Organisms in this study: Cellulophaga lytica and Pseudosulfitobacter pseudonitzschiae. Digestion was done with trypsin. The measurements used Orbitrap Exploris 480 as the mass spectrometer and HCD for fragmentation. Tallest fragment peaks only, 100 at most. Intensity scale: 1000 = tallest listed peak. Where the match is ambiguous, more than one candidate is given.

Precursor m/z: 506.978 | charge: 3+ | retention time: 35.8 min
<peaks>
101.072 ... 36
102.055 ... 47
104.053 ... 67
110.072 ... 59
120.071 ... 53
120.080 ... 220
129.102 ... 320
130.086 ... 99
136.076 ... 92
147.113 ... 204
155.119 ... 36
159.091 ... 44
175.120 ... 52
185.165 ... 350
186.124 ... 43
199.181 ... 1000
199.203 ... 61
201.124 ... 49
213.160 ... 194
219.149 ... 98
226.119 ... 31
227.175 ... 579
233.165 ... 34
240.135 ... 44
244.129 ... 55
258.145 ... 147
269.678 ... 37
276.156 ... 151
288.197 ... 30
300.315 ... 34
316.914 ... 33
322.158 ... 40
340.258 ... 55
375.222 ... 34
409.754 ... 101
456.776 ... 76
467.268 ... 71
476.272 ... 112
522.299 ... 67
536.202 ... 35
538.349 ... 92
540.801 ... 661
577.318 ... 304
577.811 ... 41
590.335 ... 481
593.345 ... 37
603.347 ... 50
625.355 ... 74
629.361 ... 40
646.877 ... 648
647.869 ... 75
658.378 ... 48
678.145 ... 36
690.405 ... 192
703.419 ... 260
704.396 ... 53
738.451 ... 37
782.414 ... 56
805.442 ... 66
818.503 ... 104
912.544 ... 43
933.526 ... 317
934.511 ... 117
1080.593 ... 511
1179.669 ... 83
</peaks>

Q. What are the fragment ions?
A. 102.055 imm E | 120.080 imm F | 129.102 y1-H2O | 130.086 y1-NH3 | 147.113 y1 | 185.165 int. LV-CO | 199.181 a2 | 201.124 int. TV | 213.160 int. LV | 227.175 b2 | 244.129 int. DK | 258.145 y2-H2O | 276.156 y2 | 340.258 b3 | 375.222 y3 | 409.754 y7²⁺ | 467.268 y8²⁺ | 476.272 y4 | 540.801 y9²⁺ | 577.318 y5 | 590.335 y10²⁺ | 646.877 y11²⁺ | 690.405 y6 | 703.419 y12²⁺ | 818.503 y7 | 933.526 y8 | 1080.593 y9 | 1179.669 y10

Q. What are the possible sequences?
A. LLLVFDKITTVEK [secure]

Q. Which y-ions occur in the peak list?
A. y1, y2, y3, y4, y5, y6, y7, y8, y9, y10, y11 and y12.

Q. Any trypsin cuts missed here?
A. After K7; 1 in total.

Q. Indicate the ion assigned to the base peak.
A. The annotation at m/z 199.181 is a2, which stands for the first 2 residues (LL), charge 1+, minus CO.